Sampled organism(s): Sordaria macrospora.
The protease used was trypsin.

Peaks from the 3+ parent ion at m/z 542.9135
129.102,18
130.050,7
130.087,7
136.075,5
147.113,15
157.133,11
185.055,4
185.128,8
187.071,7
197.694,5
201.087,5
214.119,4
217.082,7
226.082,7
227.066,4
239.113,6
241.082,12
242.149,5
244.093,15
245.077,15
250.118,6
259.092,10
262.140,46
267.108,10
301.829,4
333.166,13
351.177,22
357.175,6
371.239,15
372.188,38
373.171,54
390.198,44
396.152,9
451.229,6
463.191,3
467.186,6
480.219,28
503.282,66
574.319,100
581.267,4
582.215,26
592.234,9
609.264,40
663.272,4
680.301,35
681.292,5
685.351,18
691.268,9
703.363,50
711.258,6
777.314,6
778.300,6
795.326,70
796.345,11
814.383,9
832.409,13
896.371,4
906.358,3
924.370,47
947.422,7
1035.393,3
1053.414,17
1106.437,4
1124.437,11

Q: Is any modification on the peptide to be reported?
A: None to report.

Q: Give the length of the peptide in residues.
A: It has 14 residues.

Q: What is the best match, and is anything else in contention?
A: NVHEEADEEAIQDK
Probability: 99%

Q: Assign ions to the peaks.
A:
574.319: y5
795.326: b7
503.282: y4
373.171: y3-NH3
703.363: y6
924.370: b8
262.140: y2
390.198: y3
609.264: b5
372.188: y3-H2O
680.301: b6
480.219: b4
351.177: b3
129.102: y1-H2O
685.351: y6-H2O
1053.414: b9
245.077: int. DE
244.093: int. QD
147.113: y1
333.166: b3-H2O
832.409: y7
241.082: int. EE-H2O
157.133: int. AI-CO
267.108: int. HE
259.092: int. EE
592.234: b5-NH3
396.152: int. HEE
185.128: int. AI
187.071: int. AD
130.087: y1-NH3
217.082: int. DE-CO
778.300: b7-NH3
357.175: int. IQD
239.113: int. HE-CO
467.186: int. HEEA
777.314: b7-H2O
242.149: int. IQ
201.087: int. EA
581.267: a5
1106.437: b10-H2O
214.119: b2
227.066: int. DE-H2O
896.371: a8
663.272: b6-NH3
1035.393: b9-H2O
906.358: b8-H2O
463.191: b4-NH3